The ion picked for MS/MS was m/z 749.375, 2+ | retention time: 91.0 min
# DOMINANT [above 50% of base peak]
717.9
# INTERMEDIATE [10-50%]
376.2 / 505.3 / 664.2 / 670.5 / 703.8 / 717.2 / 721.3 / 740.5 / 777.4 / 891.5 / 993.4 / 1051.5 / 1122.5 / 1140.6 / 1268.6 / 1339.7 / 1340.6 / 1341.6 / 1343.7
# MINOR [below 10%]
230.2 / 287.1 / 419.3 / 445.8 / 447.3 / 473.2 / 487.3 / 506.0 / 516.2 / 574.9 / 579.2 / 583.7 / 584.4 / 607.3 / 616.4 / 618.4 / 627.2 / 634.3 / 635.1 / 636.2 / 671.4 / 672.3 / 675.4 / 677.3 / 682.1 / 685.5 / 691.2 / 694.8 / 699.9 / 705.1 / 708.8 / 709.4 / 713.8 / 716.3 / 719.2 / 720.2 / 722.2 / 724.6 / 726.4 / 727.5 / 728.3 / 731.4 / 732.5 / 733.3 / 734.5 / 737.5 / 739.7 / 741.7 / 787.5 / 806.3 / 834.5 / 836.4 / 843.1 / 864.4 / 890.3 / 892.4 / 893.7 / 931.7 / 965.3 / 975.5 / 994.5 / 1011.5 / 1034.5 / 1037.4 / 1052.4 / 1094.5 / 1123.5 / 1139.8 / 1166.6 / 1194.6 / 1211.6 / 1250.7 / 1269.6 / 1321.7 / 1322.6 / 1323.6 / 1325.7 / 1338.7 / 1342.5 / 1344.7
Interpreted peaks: 376.2 y1 +K(+229.16) | 505.3 y2 +E | 634.3 y3 +E | 721.3 y4 +S | 834.5 y5 +L | 891.5 y6 +G | 1051.5 y7 +C(+57.02) | 1211.6 y8 +C(+57.02) | 287.1 b1 +(+229.16)-G | 447.3 b2 +C(+57.02) | 607.3 b3 +C(+57.02) | 664.2 b4 +G | 777.4 b5 +L | 864.4 b6 +S | 993.4 b7 +E | 1122.5 b8 +E | 616.4 y3-H2O | 1034.5 y7-NH3 | 975.5 b7-H2O | 419.3 a2 | 579.2 a3 | 636.2 a4 | 836.4 a6 | 1094.5 a8 | 740.5 precursor-H2O(2+) | 722.2 y4 iso1 | 892.4 y6 iso1 | 994.5 b7 iso1 | 1052.4 y7 iso1 | 1123.5 b8 iso1
Candidate: (+229.16)-GC(+57.02)C(+57.02)GLSEEK(+229.16) [99%]

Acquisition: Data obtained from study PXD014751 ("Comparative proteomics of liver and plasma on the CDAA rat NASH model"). The specimen is from Rattus norvegicus. Sample conditions: strain: Han Wistar (RjHan:WI); time: 12 weeks on diet; diet: CDAA and CSAA animals mixed in one TMT plex. Cleavage enzyme: trypsin. Mass spectrometer Orbitrap Fusion Lumos, fragmentation CID. The fragment scans are low resolution (about ±0.5 m/z).